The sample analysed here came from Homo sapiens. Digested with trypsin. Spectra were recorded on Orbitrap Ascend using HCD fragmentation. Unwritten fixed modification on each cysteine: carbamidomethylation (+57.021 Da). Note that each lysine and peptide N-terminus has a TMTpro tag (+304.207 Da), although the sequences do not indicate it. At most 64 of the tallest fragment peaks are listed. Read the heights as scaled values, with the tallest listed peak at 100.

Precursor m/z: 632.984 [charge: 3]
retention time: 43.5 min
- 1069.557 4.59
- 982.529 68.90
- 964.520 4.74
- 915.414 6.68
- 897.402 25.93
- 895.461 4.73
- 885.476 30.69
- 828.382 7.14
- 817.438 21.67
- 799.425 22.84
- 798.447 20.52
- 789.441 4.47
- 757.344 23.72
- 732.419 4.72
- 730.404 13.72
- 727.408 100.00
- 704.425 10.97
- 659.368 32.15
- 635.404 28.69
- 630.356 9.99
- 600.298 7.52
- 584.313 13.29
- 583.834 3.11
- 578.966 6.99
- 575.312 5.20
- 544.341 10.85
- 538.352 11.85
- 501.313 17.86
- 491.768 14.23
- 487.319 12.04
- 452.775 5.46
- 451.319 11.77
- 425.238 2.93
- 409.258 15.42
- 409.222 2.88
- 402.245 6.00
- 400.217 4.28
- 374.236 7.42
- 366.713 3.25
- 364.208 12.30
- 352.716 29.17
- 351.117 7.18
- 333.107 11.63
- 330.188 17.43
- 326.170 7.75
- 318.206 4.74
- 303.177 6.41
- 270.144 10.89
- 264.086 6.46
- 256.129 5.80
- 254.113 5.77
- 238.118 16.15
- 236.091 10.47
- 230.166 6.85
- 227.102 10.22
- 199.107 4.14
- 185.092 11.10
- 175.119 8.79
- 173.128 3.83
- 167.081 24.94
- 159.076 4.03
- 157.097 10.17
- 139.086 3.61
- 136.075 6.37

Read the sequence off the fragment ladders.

Precursor m/z = 632.984, charge = 3+, neutral mass = 1895.930 Da.

The y series goes from the C-terminus, and its starting value is water plus a proton (19.018):
y1 175.119: +156.101 = R
y ion 303.177: +128.058 = tentatively Q, or A + G, order unknown
y ion 402.245: +99.068 = V
y ion 501.313: +99.068 = V
y ion 630.356: +129.043 = E
y ion 727.408: +97.052 = P
y ion 798.447: +71.039 = A
y ion 885.476: +87.029 = S
y ion 982.529: +97.053 = P
y ion 1069.557: +87.028 = S
From: last y ion; to: whole peptide (MH+); difference: 827.38 = an unread stretch

b ions, from the N-terminus, starting at a proton (1.007):
b ion 757.344: +756.337 = an unread stretch
b ion 828.382: +71.038 = A
b ion 915.414: +87.032 = S

Partial sequence: [756.337]ASPSAPEVV[128.058]R.

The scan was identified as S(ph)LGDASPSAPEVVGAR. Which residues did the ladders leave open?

The gap of 756.337 is (tmtpro)-S(ph)LGD, calculated 756.338.
The gap of 128.058 is GA, calculated 128.059.
Whole peptide: calculated 1895.931 Da, measured 1895.930.

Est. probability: 0.99
Assigned peaks:
175.119	y1
303.177	y3
402.245	y4
501.313	y5
630.356	y6
727.408	y7
364.208	y7(2+)
798.447	y8
885.476	y9
982.529	y10
491.768	y10(2+)
1069.557	y11
757.344	b4
828.382	b5
915.414	b6
964.520	y10-18
487.319	b2-98
544.341	b3-98
659.368	b4-98
730.404	b5-98
817.438	b6-98
897.402	b6-18
157.097	int. VG
159.076	int. AS
167.081	int. SP-18
185.092	int. SP
199.107	int. PE-28
227.102	int. PE
238.118	int. ASP-18
256.129	int. ASP
326.170	int. PEV
425.238	int. PEVV